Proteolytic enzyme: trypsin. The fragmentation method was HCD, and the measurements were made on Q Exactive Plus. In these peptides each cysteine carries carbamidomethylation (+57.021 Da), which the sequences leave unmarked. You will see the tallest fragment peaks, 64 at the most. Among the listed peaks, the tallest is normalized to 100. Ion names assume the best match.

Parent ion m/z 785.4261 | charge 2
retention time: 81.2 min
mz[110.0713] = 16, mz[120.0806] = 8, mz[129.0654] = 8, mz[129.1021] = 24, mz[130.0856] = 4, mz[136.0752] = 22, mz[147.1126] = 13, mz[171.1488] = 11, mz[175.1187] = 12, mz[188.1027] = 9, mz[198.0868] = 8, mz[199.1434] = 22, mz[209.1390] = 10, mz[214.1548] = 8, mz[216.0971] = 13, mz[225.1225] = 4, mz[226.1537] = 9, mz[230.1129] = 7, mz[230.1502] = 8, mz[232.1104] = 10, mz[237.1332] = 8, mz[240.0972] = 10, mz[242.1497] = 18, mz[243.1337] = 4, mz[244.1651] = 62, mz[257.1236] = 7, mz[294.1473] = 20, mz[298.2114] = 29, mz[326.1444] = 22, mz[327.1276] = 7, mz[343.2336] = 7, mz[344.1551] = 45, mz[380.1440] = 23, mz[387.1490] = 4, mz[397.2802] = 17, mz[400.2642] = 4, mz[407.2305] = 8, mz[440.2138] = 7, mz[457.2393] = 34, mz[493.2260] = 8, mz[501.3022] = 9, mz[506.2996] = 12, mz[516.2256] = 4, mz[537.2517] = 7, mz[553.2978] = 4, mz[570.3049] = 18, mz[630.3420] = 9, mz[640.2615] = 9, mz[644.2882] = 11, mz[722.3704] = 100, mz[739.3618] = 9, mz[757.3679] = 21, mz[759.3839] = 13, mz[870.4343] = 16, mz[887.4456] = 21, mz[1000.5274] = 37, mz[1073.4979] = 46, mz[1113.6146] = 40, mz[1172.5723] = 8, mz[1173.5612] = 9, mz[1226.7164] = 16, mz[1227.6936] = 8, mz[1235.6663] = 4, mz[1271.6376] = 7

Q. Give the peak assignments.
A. y1 +K 147.1126; y2 +P 244.1651; y5 +SGI 501.3022; y6 +E 630.3420; y7 +E 759.3839; y8 +Q 887.4456; y9 +I 1000.5274; y10 +I 1113.6146; b2 +NT 216.0971; b3 +Q 344.1551; b4 +I 457.2393; y1-H2O 129.1021; y1-NH3 130.0856; y2-H2O 226.1537; b2-H2O 198.0868; b3-H2O 326.1444; b3-NH3 327.1276; b4-NH3 440.2138; b5-NH3 553.2978; a2 188.1027; internal-QEE 387.1490

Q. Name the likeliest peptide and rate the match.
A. NTQIIIQEESGIPK [99%]

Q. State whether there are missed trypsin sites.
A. No missed cleavages.

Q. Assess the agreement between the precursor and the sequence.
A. Error -2.1 ppm vs. calculated m/z 785.4278.

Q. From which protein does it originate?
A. Methylmalonyl-CoA mutase, mitochondrial (Mmut, P16332), residues 405 to 418.